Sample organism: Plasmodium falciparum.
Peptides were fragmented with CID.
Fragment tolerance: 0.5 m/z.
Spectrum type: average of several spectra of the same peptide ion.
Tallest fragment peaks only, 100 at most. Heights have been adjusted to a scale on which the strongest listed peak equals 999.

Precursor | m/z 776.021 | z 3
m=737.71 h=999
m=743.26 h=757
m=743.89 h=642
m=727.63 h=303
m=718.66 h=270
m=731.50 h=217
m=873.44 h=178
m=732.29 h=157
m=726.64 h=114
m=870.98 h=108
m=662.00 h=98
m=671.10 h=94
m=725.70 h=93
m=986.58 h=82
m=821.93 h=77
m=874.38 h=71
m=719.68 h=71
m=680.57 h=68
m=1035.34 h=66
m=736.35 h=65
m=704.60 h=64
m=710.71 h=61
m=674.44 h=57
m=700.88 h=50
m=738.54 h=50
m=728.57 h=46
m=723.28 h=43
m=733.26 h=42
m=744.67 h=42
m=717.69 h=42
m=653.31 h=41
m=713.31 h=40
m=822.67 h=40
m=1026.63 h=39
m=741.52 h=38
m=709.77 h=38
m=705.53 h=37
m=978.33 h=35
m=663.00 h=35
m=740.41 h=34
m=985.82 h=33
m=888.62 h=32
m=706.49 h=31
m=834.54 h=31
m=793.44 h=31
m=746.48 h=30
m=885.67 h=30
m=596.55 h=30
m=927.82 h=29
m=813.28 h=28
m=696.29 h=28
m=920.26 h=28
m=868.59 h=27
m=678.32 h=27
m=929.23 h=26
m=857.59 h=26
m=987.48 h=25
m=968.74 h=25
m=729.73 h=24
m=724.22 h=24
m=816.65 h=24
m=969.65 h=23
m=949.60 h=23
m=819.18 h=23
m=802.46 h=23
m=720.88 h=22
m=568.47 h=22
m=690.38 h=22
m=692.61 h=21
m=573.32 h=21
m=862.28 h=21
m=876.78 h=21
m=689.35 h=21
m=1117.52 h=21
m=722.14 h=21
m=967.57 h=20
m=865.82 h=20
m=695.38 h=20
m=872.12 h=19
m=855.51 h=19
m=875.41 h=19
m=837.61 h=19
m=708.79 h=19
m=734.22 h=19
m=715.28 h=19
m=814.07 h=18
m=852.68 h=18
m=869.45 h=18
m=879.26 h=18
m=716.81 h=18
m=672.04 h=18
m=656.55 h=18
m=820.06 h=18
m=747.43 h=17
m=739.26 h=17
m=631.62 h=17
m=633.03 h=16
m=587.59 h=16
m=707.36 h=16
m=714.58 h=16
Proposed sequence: EKNTIHEDKNMITTNS(ph)NTR
Confidence: 60%
Other contenders: EKNTIHEDKNMITT(ph)NSNTR (confidence 20%); EKNTIHEDKNMIT(ph)TNSNTR (confidence 10%); EKNTIHEDKNMITTNSNT(ph)R (confidence 10%)
Matched peaks, taking the likeliest candidate: y5-98 at 573.32, b11-18^2+ at 662.00, b11^2+ or y5 at 671.10, y6-98 at 674.44, b12-18^2+ at 718.66, b12^2+ at 727.63, y12^2+ at 737.71, p-98^3+ at 743.26, y14^2+ at 870.98, y7 at 873.44, y7 iso1 at 874.38, y8-98 at 888.62, b8 at 967.57, y8 at 986.58, y8 iso1 at 987.48, y9 at 1117.52